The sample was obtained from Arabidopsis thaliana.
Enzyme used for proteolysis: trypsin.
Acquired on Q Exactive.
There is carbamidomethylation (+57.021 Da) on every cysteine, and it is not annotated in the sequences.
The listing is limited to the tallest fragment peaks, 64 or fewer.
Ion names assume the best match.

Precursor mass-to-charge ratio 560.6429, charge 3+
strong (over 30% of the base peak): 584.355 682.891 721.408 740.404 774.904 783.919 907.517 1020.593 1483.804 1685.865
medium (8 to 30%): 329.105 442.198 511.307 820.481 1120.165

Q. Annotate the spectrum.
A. y5 (584.355), y6 (721.408), y7 (820.481), y8 (907.517), y9 (1020.593), y13²⁺ (682.891), y14²⁺ (740.404), y15²⁺ (783.919), y15-H2O²⁺ (774.904), b5-H2O (442.198)

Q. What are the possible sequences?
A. LSDGSSIISVHPRPSK
Estimated confidence: confident, 99%
Alternatives: none

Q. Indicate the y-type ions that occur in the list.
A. y5, y6, y7, y8, y9, y13, y14 and y15.